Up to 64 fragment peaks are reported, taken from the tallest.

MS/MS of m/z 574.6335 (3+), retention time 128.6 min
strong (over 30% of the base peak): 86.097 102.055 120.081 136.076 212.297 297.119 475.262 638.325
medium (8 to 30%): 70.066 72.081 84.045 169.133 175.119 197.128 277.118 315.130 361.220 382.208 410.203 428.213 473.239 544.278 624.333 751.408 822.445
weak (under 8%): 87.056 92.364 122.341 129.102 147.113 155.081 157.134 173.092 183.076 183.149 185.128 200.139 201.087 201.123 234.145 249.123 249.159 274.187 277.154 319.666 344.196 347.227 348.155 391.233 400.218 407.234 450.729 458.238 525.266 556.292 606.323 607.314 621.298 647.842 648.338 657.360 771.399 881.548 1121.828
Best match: EANLPVFEALYNSVR
Confidence in the match: secure, 99%
PTMs: none
Formula: C78H120N20O24
Share of listed intensity explained: 87%
Cleavages seen: 13 of 14
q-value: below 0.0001
Protein match: Ketol-acid reductoisomerase, mitochondrial (CNAG_05725, J9VP67)
Order not fixed by the main ion series: E1-A2
What each peak is:
| m/z | ion |
|---|---|
| 70.07 | Imm-P |
| 72.08 | Imm-V |
| 84.05 | Imm-E-H2O |
| 86.10 | Imm-L/I |
| 87.06 | Imm-N |
| 102.06 | a1 |
| 120.08 | Imm-F |
| 136.08 | Imm-Y |
| 157.13 | internal-AL-CO |
| 169.13 | internal-PV-CO |
| 173.09 | a2 |
| 175.12 | y1 |
| 183.08 | b2-H2O |
| 185.13 | internal-AL |
| 197.13 | internal-PV |
| 201.09 | b2 |
| 249.12 | internal-FE-CO |
| 249.16 | internal-LY-CO |
| 274.19 | y2 |
| 277.12 | internal-FE |
| 277.15 | internal-LY |
| 297.12 | b3-H2O |
| 315.13 | b3 |
| 319.67 | y5(2+) |
| 344.20 | y3-NH3 |
| 348.16 | internal-FEA |
| 361.22 | y3 |
| 400.22 | a4 |
| 410.20 | b4-H2O |
| 428.21 | b4 |
| 458.24 | y4-NH3 |
| 473.24 | internal-PVFE |
| 475.26 | y4 |
| 525.27 | b5 |
| 544.28 | internal-PVFEA |
| 606.32 | b6-H2O |
| 607.31 | b6-NH3 |
| 621.30 | y5-NH3 |
| 624.33 | b6 |
| 638.33 | y5 |
| 647.84 | y11(2+) |
| 648.34 | y11(2+) isotope |
| 657.36 | internal-PVFEAL |
| 751.41 | y6 |
| 771.40 | b7 |
| 822.45 | y7 |

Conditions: Organism of origin: Cryptococcus neoformans VNI. Conditions of this sample: strain: clinical isolate 2807 (VNI); material: cytoplasmic protein extract of yeast cells; medium: minimal medium. The digest was prepared with trypsin. Run on Q Exactive HF.